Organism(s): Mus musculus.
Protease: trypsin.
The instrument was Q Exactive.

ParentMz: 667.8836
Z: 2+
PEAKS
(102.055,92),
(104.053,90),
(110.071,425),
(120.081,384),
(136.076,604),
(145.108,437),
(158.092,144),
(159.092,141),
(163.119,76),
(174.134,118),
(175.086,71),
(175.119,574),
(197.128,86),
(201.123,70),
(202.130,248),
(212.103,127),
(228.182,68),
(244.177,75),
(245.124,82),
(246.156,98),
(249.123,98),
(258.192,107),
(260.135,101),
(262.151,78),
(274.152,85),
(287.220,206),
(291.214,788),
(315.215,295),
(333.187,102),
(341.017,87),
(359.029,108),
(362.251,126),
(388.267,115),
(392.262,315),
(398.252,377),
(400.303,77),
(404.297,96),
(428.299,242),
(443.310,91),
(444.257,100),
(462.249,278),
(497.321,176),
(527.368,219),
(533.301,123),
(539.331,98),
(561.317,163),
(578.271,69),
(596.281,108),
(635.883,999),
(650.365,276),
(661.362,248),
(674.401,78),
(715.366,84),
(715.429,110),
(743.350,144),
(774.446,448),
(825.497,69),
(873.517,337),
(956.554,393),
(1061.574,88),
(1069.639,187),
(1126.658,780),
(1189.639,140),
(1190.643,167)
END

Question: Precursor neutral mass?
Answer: 1333.753 Da. Working: subtract the proton mass 1.00728 from the m/z, then multiply by 2.

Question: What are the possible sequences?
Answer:
1. (+144.10)-GLM(+15.99)VLQSIASR, 0.99

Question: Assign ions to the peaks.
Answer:
635.883 precursor-CH4SO++
175.119 y1
774.446 y7
145.108 whole tag
956.554 y9-CH4SO
398.252 b3-CH4SO
873.517 y8
315.215 b2
462.249 b3
661.362 y6
202.130 b1
287.220 a2
1069.639 y10-CH4SO
497.321 b4-CH4SO
561.317 b4
158.092 y1-NH3
533.301 y5
174.134 a1
333.187 y3
104.053 imm M
245.124 y2-NH3
262.151 y2
674.401 b5
825.497 b7-CH4SO